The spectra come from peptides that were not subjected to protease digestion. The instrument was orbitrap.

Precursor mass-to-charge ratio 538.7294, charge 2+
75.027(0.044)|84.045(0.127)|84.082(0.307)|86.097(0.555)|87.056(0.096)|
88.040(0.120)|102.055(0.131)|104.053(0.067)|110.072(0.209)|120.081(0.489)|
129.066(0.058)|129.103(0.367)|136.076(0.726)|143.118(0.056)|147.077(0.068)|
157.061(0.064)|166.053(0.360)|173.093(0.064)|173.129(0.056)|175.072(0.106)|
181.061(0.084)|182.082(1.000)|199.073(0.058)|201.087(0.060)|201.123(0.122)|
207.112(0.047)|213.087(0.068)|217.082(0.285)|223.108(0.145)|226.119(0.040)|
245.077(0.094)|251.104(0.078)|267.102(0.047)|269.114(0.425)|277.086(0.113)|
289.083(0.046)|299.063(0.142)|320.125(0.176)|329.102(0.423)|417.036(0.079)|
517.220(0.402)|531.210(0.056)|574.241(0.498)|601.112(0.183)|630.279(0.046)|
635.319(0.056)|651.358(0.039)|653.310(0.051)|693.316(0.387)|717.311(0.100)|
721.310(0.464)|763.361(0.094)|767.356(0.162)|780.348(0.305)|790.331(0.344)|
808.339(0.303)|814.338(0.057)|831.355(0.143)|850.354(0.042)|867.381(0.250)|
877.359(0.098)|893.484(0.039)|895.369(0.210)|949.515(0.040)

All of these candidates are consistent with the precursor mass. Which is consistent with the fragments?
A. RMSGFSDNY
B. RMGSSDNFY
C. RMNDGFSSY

C
Compare the matched b and y ions: 2 for A, 2 for B and 7 for C.

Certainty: confident
Fragment ions:
87.056: imm N
88.040: imm D
104.053: imm M
120.081: imm F
136.076: imm Y
147.077: int SS-CO
157.061: int SS-H2O
175.072: int SS
182.082: y1
251.104: y2-H2O
269.114: y2
320.125: int DGF
517.220: b4
574.241: b5
693.316: a6
721.310: b6
780.348: a7
790.331: b7-H2O
808.339: b7
867.381: a8
877.359: b8-H2O
895.369: b8